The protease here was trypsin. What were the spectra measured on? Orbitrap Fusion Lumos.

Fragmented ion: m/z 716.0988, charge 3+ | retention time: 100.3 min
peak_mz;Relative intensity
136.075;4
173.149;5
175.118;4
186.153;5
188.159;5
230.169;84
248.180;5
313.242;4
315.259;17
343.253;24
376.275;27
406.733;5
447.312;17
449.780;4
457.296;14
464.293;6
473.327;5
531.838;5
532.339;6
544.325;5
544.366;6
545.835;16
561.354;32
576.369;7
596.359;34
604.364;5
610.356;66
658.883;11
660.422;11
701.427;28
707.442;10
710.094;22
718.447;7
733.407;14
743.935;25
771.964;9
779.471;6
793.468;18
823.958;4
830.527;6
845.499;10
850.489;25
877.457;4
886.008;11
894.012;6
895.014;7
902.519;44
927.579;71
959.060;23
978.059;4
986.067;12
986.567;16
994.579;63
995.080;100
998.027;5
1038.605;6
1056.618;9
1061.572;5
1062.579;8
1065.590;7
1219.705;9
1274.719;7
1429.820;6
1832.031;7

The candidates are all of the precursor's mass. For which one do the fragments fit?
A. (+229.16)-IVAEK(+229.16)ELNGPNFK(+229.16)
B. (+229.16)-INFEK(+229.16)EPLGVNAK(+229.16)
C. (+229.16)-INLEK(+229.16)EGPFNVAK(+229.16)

Choice B, (+229.16)-INFEK(+229.16)EPLGVNAK(+229.16).

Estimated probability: 0.99
Ions assigned: 230.17 (tag ion); 315.26 (a1); 343.25 (b1); 376.28 (y1); 447.31 (y2); 457.30 (b2); 464.29 (y7^2); 544.33 (y3-NH3); 545.84 (b5^2); 561.35 (y3); 576.37 (a3); 604.36 (b3); 610.36 (b6^2); 658.88 (b7^2); 660.42 (y4); 707.44 (y9^2); 710.09 (precursor-H2O^3); 733.41 (b4); 743.94 (b9^2); 771.96 (y10^2); 793.47 (b10^2); 830.53 (y6); 845.50 (y11^2); 850.49 (b11^2); 886.01 (b12^2); 894.01 (y12-NH3^2); 902.52 (y12^2); 927.58 (y7); 1038.61 (y8-H2O); 1056.62 (y8); 1219.71 (b6)